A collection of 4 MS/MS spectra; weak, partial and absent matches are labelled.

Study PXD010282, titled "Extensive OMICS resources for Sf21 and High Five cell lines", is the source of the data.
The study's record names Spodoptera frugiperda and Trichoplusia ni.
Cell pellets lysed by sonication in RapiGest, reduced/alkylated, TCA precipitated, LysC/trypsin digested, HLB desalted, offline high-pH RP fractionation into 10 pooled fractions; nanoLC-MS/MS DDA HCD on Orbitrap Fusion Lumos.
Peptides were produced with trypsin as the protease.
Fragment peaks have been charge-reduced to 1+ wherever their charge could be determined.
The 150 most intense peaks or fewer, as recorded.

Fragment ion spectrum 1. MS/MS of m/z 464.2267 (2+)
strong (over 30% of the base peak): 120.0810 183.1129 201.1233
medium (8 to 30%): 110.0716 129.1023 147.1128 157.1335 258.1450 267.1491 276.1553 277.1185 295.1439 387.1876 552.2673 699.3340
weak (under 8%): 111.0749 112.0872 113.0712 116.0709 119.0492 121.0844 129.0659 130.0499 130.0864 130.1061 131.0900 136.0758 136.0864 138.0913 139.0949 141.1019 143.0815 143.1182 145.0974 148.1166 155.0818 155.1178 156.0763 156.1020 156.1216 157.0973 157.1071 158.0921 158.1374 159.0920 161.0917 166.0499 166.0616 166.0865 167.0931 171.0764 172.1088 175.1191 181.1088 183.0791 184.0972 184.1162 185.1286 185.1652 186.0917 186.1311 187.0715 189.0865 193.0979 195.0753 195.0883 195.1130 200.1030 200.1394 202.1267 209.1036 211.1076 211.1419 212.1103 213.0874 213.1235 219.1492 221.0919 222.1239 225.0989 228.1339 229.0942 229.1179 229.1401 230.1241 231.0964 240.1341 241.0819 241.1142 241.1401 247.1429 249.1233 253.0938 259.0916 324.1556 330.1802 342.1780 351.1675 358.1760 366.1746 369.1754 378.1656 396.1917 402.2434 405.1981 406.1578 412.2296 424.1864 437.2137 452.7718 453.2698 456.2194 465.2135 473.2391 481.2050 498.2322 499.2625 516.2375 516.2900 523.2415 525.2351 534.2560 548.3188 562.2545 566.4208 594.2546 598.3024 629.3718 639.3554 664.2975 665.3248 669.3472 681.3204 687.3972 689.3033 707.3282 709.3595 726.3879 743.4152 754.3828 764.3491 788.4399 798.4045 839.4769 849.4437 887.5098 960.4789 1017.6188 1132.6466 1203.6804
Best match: not identified

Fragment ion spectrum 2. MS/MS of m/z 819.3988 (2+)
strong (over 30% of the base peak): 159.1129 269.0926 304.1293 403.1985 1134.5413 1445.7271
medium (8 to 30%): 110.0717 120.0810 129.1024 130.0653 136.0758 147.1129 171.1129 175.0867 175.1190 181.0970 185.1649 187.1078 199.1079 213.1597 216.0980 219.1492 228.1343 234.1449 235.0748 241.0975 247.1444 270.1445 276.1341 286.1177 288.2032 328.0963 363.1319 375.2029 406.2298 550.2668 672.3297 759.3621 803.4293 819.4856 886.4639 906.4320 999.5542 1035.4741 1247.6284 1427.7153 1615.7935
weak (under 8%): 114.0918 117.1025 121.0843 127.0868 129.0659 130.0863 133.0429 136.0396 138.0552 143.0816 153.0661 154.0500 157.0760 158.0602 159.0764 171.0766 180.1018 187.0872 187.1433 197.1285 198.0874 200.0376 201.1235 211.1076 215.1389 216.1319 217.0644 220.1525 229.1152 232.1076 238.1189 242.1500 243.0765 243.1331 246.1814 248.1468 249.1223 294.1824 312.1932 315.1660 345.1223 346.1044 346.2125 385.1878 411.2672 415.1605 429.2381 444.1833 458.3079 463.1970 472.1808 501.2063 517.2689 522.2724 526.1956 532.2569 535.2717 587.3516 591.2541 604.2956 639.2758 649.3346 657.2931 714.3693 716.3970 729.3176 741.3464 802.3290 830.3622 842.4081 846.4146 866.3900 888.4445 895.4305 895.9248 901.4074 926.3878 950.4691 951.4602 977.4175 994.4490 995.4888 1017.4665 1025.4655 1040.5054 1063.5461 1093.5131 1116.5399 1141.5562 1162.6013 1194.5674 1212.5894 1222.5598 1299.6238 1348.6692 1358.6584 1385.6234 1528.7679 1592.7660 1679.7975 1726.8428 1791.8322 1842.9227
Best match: none found

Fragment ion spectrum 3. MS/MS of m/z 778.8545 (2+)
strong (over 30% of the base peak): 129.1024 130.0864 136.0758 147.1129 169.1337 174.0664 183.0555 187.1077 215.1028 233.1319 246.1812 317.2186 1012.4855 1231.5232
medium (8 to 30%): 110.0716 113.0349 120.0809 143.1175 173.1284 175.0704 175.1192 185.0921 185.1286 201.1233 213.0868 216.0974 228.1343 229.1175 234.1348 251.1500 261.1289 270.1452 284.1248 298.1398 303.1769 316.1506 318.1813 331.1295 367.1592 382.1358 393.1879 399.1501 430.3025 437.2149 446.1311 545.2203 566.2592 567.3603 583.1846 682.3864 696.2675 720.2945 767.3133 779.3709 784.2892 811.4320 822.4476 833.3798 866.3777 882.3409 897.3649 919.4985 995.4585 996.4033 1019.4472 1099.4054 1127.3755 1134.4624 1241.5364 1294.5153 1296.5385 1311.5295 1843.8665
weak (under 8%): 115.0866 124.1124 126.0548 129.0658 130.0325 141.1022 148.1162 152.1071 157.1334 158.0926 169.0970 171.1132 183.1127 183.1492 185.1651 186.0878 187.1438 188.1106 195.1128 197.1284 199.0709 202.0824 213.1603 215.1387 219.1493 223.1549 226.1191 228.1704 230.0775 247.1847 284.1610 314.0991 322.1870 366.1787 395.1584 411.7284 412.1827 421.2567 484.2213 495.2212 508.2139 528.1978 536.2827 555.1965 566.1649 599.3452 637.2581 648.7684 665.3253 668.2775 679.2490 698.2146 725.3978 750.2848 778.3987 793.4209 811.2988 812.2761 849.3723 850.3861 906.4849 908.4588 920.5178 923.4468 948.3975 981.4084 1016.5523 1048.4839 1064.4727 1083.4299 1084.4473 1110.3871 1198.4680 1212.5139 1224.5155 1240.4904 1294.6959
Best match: unknown

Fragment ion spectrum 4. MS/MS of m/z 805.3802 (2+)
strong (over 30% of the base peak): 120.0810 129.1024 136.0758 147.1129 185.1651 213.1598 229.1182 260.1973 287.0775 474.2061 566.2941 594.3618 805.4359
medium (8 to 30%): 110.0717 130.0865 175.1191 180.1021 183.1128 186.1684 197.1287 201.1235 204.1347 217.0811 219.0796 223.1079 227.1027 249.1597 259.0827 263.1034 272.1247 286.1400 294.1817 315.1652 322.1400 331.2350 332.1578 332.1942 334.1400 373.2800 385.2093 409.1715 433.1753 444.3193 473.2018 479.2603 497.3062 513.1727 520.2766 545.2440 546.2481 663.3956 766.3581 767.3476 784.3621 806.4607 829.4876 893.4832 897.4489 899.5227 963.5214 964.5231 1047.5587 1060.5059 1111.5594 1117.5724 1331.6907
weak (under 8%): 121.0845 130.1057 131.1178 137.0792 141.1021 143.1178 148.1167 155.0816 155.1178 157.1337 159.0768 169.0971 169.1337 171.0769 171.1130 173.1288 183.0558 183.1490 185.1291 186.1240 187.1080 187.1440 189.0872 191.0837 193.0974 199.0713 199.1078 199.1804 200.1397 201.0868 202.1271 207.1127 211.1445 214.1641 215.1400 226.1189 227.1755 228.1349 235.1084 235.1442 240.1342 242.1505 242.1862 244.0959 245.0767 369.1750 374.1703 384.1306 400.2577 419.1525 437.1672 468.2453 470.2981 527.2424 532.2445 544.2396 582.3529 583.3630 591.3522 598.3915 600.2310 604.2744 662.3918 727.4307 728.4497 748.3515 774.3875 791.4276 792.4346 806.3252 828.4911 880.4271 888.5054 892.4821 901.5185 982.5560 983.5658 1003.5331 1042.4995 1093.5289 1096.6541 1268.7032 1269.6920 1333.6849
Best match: no reliable match